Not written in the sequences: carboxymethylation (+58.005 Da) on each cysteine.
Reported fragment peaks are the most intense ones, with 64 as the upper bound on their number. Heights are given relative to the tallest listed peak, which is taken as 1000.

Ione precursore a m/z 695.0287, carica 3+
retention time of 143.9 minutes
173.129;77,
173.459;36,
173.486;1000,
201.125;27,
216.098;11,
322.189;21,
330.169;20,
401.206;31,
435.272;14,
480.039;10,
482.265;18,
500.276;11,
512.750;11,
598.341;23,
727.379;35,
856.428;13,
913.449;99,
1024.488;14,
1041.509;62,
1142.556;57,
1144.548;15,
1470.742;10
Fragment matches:
ion	m/z
y2 +FR	322.189
y3 +L	435.272
y4 +Y	598.341
y5 +E	727.379
y6 +E	856.428
y7 +G	913.449
y8 +Q	1041.509
y9 +T	1142.556
y12 +TNL	1470.742
b2 +SL	201.125
b3 +E	330.169
b4 +A	401.206
b5 +V	500.276
y8-NH3	1024.488
y8-NH3(2+)	512.750
b5-H2O	482.265
a2	173.129
First choice: SLEAVITNLTQGEEYLFR
Estimated confidence: high, 99%
Modified residues: none
Formula: C93H147N23O31
Calculated monoisotopic mass: 2082.0633 Da
Precursor error: +0.4 ppm
Intensity explained: 34%
Observed mass: 2082.064 Da
Residues whose order the peaks leave open: S1-L2, T7-L9, F17-R18

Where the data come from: Material from Sus scrofa was analysed. The digest was prepared with trypsin. Measurements were performed with Orbitrap Fusion as the instrument.